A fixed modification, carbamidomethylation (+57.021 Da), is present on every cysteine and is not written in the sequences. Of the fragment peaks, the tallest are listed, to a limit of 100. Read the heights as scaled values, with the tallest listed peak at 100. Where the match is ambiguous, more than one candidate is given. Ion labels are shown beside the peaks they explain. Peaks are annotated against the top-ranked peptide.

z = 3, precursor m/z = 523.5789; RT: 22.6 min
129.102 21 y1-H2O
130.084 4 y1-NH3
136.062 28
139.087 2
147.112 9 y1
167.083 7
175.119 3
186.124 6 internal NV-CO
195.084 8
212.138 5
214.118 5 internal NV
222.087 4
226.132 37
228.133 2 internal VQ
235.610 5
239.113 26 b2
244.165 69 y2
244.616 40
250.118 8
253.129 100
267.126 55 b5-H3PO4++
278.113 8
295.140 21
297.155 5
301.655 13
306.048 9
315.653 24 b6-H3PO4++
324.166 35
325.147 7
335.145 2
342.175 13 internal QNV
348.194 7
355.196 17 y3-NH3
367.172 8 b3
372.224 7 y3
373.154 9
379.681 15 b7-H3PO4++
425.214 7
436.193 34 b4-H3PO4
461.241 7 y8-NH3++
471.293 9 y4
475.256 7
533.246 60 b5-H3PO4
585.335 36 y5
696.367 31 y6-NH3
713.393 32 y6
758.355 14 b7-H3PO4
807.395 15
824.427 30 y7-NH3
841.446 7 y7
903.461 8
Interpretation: THQS(+79.97)PPQQNVQPK
Conf.: secure, 99%
Modified residues: phosphorylation on S4; Monoisotopic mass: 1567.7144 Da; Matched intensity: 58%; Cleavages seen: 9 of 12; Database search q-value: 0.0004; Source protein: Bromodomain-containing protein 4 (BRD4, O60885); Neutral mass: 1567.715 Da; Termini: one end was not made by the enzyme; Order not shown by the fragments: T1-H2, S4-P6

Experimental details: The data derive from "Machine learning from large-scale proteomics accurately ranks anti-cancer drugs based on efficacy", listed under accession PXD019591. In terms of species, the sample is from Homo sapiens. Sample details: material: cancer cell line. Digestion protease: trypsin. Recorded on Q Exactive Plus.